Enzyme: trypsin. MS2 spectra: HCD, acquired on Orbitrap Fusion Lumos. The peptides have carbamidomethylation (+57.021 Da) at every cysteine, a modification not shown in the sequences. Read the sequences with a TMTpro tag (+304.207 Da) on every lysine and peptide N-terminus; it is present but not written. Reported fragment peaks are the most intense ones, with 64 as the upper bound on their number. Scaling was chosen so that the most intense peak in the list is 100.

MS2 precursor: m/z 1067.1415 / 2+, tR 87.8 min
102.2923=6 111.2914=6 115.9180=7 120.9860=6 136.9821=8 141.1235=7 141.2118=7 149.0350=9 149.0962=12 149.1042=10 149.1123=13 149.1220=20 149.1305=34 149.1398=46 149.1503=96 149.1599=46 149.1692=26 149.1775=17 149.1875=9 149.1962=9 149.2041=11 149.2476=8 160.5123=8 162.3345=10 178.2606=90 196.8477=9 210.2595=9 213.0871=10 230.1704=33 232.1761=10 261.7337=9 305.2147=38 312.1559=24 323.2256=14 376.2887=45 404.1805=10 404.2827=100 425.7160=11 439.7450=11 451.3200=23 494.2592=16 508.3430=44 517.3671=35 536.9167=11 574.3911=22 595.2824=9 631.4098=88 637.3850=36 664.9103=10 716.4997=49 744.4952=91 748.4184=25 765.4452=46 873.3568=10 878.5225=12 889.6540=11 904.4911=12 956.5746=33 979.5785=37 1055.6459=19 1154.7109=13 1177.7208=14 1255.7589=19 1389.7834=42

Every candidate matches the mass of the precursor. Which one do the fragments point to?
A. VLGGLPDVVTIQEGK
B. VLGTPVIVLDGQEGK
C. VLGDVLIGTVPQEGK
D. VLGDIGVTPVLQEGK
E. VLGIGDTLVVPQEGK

A, which is VLGGLPDVVTIQEGK. Number of matched b and y ions: 17 for A, 7 for B, 7 for C, 9 for D and 9 for E.

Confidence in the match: 99%
Fragment matches: 213.0871 -> int(PD); 305.2147 -> cleaved tag; 312.1559 -> int(PDV); 376.2887 -> a1; 404.2827 -> b1; 451.3200 -> y1; 508.3430 -> y2; 517.3671 -> b2; 574.3911 -> b3; 631.4098 -> b4; 637.3850 -> y3; 716.4997 -> a5; 744.4952 -> b5; 748.4184 -> y4-17; 765.4452 -> y4; 878.5225 -> y5; 956.5746 -> b7; 979.5785 -> y6; 1055.6459 -> b8; 1154.7109 -> b9; 1177.7208 -> y8; 1255.7589 -> b10; 1389.7834 -> y10